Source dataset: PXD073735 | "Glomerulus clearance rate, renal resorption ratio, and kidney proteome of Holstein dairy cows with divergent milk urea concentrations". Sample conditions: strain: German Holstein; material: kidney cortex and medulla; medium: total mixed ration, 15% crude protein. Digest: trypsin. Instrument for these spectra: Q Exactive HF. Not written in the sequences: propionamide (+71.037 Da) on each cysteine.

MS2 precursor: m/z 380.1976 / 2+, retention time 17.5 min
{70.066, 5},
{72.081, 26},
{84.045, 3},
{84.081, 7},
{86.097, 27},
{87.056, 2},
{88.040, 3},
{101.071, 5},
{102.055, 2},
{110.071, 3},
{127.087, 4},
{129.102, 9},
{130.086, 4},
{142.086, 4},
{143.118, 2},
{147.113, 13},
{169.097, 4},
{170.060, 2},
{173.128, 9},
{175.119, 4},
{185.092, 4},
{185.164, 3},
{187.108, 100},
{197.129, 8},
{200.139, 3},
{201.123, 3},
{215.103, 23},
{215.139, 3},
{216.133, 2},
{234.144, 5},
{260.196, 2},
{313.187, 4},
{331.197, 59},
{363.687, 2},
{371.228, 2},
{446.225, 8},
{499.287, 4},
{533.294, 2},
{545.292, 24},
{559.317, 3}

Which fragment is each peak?
y1: 147.113
y2: 234.144
y3: 331.197
y4: 446.225
y5: 545.292
b2: 215.103
y1-18: 129.102
y1-17: 130.086
y2-18: 216.133
y3-18: 313.187
a1: 88.040
a2: 187.108
int. PS: 185.092
immonium P: 70.066
immonium V: 72.081
immonium K-17: 84.081

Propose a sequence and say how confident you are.
DVVDPSK
Match probability: 99%

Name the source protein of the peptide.
Filamin B (FLNB, E1BKX7), residues 1417 to 1423.

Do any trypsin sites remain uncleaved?
None were missed.

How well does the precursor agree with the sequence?
Expected m/z 380.1978; deviation -0.5 ppm.